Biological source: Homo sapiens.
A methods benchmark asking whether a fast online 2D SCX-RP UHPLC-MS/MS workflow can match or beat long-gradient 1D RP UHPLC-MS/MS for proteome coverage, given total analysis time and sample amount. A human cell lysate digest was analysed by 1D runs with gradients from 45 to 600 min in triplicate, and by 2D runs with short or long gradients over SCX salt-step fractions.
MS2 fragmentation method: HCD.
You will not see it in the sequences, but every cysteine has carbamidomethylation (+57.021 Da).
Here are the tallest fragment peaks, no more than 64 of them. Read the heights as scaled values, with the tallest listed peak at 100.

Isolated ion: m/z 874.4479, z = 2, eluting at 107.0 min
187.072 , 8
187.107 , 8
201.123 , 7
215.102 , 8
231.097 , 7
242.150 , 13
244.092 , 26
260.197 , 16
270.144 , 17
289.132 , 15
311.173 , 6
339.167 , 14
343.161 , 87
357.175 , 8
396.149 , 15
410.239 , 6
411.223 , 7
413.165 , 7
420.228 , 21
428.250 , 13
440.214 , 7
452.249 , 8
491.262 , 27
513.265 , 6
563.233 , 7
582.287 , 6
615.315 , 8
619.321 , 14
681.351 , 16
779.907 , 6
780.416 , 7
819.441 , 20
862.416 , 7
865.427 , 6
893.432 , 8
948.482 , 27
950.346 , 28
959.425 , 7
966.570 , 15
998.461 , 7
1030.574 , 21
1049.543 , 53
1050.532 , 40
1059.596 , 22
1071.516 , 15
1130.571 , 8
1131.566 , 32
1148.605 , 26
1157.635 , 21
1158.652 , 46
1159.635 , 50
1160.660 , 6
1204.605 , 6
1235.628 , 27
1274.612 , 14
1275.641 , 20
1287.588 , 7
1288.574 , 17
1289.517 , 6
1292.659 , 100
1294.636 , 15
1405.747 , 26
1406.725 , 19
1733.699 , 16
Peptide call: VN(+0.98)QIGSVTESIQACKL - toss-up; or VN(+0.98)QIGSVTESLQACKL - toss-up
The sequence fits with Ile and with Leu.
Marked peaks for the leading candidate: 187.11 [a2]; 201.12 [internal VT]; 215.10 [b2]; 231.10 [internal TE]; 242.15 [internal QI]; 244.09 [internal N(+0.98)Q]; 260.20 [y2]; 289.13 [internal CK]; 343.16 [b3]; 357.18 [internal N(+0.98)QI]; 420.23 [y3]; 491.26 [y4]; 513.27 [b5]; 582.29 [b6-H2O]; 619.32 [y5]; 681.35 [b7-H2O]; 819.44 [y7]; 865.43 [parent-H2O²⁺]; 948.48 [y8]; 998.46 [b10-H2O]; 1049.54 [y9]; 1130.57 [y10-H2O]; 1131.57 [y10-NH3]; 1148.61 [y10]; 1235.63 [y11]; 1275.64 [y12-NH3]; 1292.66 [y12]; 1405.75 [y13]